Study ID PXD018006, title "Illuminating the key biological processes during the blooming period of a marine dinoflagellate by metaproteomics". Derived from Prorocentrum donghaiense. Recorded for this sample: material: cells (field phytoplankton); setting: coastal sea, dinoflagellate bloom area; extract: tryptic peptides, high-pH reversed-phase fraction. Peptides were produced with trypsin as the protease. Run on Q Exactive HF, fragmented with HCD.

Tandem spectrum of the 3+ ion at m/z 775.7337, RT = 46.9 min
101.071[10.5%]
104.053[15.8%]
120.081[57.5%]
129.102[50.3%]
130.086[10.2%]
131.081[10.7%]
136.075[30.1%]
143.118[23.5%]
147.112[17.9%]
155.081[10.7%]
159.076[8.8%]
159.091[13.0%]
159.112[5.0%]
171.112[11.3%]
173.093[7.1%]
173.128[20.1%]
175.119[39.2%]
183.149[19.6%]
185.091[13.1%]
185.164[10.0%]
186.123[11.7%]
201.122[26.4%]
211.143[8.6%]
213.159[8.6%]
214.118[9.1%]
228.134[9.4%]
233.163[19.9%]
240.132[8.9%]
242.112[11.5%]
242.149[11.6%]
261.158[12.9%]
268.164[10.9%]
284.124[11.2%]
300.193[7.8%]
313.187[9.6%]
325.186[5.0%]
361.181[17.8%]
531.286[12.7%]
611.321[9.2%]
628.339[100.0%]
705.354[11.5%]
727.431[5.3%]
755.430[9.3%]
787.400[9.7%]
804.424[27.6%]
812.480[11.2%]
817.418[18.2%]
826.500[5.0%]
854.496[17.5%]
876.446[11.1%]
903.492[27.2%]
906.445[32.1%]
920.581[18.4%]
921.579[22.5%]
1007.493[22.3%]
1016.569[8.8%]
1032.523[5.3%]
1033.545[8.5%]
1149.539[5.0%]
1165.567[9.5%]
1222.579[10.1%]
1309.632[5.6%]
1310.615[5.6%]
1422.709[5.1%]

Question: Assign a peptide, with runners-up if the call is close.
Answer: KDLYANVVLSGGTTMFPGIGER
Confidence in the match: 0.99
Competing matches: none close

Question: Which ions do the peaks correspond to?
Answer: 628.339 (y6), 120.081 (imm. F), 175.119 (y1), 906.445 (y8), 136.075 (imm. Y), 804.424 (b7), 903.492 (b8), 201.122 (internal LS), 143.118 (internal GI-CO), 1007.493 (y9), 173.128 (internal LS-CO), 361.181 (y3), 104.053 (imm. M), 531.286 (y5), 186.123 (internal NV-CO), 705.354 (b6), 171.112 (internal GI), 268.164 (internal PGI), 155.081 (internal PG), 131.081 (internal GT-CO), 1222.579 (y12), 185.164 (internal VL-CO), 787.400 (b7-NH3), 313.187 (internal NVV), 1165.567 (y11), 228.134 (internal GIG), 611.321 (y6-NH3), 214.118 (internal NV), 159.076 (internal GT), 1016.569 (b9), 213.159 (internal VL), 300.193 (internal VLS), 1309.632 (y13), 1032.523 (y20-H2O 2+), 1422.709 (y14), 325.186 (internal PGIG)

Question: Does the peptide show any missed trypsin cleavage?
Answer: 1 skipped, after K1.

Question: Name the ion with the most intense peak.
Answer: The ion observed at m/z 628.339 is y6. It represents the last 6 residues (PGIGER), charge 1+.

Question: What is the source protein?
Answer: Actin (PCOR1329_LOCUS33232, A0ABN9SWE4, Prorocentrum cordatum), residues 501 to 522; number of other genes with the same peptide: 8.

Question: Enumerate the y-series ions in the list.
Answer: y1, y3, y5, y6, y8, y9, y11, y12, y13 and y14.